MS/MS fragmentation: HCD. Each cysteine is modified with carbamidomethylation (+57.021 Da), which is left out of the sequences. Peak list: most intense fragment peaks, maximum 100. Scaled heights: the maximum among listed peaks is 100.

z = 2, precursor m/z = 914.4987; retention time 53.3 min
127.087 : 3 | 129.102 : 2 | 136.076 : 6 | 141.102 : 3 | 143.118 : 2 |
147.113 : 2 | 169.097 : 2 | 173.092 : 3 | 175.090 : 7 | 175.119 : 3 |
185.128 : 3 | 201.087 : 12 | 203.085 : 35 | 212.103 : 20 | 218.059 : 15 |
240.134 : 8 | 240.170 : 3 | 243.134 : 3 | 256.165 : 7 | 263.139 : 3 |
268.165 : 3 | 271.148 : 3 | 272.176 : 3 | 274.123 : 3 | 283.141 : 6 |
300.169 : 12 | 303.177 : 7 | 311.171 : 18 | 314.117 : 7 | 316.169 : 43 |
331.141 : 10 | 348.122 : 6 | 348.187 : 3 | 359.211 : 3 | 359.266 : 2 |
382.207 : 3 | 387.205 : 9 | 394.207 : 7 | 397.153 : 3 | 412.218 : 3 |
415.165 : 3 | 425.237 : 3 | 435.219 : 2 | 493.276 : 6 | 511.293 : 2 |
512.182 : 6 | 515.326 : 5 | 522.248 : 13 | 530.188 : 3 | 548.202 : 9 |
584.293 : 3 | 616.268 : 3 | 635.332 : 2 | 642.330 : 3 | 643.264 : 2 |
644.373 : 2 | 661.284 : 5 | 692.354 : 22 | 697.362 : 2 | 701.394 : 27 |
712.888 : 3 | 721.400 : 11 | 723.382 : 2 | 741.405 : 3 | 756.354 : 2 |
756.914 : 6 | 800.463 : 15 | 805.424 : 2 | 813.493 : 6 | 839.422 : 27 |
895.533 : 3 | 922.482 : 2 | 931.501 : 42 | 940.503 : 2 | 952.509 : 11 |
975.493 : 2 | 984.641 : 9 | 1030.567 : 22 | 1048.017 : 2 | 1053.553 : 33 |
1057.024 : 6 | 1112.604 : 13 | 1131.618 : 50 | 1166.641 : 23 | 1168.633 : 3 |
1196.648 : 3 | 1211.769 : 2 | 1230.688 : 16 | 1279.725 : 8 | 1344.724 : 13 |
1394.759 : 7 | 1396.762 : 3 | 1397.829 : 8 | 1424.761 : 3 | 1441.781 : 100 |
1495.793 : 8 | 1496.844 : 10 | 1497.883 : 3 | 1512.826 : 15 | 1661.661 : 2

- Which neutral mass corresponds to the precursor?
  First m/z − 1.00728, then × 2: 1826.983 Da.

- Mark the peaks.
  175.119 = y1+ +R | 303.177 = y3+ +GA | 515.326 = y5+ +LV | 644.373 = y6+ +E | 701.394 = y7+ +G | 800.463 = y8+ +V | 931.501 = y9+ +M | 1030.567 = y10+ +V | 1131.618 = y11+ +T | 1230.688 = y12+ +V | 1344.724 = y13+ +N | 1441.781 = y14+ +P | 721.400 = y14++ | 1512.826 = y15+ +A | 756.914 = y15++ | 203.085 = b2+ +MA | 316.169 = b3+ +I | 387.205 = b4+ +A | 1424.761 = y14-NH3+ | 712.888 = y14-NH3++ | 1495.793 = y15-NH3+ | 175.090 = a2+ | 359.211 = a4+ | 141.102 = internal AP-CO | 169.097 = internal AP | 185.128 = internal AI | 212.103 = internal PN | 243.134 = internal EL | 256.165 = internal AIA | 283.141 = internal APN | 311.171 = internal PNV | 382.207 = internal APNV | 412.218 = internal PNVT | 642.330 = internal PNVTVM

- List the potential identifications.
  * MAIAPNVTVMVGELVGAR | 99%